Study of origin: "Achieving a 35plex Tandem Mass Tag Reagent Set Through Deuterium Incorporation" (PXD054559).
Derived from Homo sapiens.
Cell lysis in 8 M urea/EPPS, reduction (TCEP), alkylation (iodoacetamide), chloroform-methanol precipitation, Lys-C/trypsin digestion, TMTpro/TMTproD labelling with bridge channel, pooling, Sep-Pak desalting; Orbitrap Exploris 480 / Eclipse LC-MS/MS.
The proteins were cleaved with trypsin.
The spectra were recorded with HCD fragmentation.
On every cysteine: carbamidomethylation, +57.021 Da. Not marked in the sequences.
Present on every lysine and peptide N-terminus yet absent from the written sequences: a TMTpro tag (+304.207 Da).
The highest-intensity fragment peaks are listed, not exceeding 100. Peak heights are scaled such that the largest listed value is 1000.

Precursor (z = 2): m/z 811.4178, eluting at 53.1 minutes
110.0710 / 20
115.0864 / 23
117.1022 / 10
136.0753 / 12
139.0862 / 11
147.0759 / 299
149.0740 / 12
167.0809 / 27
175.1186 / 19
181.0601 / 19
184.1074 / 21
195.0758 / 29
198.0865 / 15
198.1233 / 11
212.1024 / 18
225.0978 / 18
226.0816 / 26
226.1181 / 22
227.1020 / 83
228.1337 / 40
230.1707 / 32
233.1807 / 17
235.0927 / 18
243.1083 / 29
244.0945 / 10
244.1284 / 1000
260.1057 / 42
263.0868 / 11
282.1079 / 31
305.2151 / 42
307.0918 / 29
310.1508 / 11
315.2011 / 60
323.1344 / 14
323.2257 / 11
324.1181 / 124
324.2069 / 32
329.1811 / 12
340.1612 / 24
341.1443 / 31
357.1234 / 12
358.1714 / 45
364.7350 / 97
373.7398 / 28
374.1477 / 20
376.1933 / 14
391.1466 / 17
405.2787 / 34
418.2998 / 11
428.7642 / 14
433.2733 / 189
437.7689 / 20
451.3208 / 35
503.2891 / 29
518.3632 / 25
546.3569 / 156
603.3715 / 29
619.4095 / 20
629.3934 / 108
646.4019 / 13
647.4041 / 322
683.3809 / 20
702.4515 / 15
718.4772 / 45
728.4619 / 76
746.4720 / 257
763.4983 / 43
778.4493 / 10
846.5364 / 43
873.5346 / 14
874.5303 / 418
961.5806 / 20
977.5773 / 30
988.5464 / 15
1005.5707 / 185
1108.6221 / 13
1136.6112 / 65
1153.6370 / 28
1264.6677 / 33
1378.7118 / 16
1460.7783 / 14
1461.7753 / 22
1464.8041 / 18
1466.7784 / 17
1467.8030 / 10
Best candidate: QLTVQMMQNPQ (secure, 99%)
Chemical formula: C62[13C]7H117N17[15N]2O21S2
Backbone bonds with an ion: 10 of 10
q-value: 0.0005
Source protein: Nucleosome assembly protein 1-like 1 (NAP1L1, P55209)
Organism: Homo sapiens
Precursor neutral mass: 1620.821 Da
Order taken from the database: none
Peak annotations: 244.1284 is y2; 874.5303 is b5; 647.4041 is b3; 147.0759 is y1; 746.4720 is b4; 433.2733 is b1; 1005.5707 is b6; 546.3569 is b2; 629.3934 is b3-H2O; 227.1020 is y2-NH3; 728.4619 is b4-H2O; 1136.6112 is b7; 718.4772 is a4; 358.1714 is y3; 846.5364 is a5; 260.1057 is int. QM; 305.2151 is whole tag; 228.1337 is int. VQ; 405.2787 is a1; 1264.6677 is b8; 341.1443 is y3-NH3; 977.5773 is a6; 243.1083 is int. QN; 518.3632 is a2; 340.1612 is y3-H2O; 226.1181 is y2-H2O; 184.1074 is int. NP-CO; 374.1477 is int. MQN; 619.4095 is a3; 235.0927 is int. MM-CO; 212.1024 is int. NP; 391.1466 is int. QMM; 1378.7118 is b9; 988.5464 is b6-NH3; 1108.6221 is a7; 329.1811 is int. TVQ; 263.0868 is int. MM